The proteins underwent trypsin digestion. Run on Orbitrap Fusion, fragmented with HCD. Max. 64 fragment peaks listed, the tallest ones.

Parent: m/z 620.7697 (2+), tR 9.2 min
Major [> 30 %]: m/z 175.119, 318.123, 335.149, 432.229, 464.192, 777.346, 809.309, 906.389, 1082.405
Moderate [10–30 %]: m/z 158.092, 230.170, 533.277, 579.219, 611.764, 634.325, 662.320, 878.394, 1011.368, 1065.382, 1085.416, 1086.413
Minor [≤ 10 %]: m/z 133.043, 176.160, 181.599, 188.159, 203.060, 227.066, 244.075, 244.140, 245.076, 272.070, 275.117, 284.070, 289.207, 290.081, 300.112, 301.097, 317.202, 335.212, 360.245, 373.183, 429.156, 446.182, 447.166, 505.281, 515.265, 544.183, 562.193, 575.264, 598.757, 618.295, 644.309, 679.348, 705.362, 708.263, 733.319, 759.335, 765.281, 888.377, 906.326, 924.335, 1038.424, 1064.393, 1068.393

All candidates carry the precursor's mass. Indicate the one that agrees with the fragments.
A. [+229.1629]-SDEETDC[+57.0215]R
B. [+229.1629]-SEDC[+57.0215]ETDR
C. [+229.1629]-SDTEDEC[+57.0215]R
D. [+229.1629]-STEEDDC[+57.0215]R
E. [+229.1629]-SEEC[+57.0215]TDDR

Choose C, [+229.1629]-SDTEDEC[+57.0215]R. Per candidate, the matched b and y ions number 7 for A, 3 for B, 13 for C, 5 for D and 3 for E.

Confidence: 99%
Fragment ions:
175.119	y1
335.149	y2
464.192	y3
579.219	y4
708.263	y5
809.309	y6
924.335	y7
317.202	b1
432.229	b2
533.277	b3
662.320	b4
777.346	b5
906.389	b6
158.092	y1-NH3
318.123	y2-NH3
446.182	y3-H2O
447.166	y3-NH3
562.193	y4-NH3
906.326	y7-H2O
515.265	b3-H2O
644.309	b4-H2O
759.335	b5-H2O
888.377	b6-H2O
289.207	a1
505.281	a3
634.325	a4
878.394	a6
611.764	prec-H2O²⁺
227.066	internal ED-H2O
245.076	internal ED
272.070	internal EC[+57.0215]-H2O
290.081	internal EC[+57.0215]
133.043	C(cam) immonium
230.170	whole tag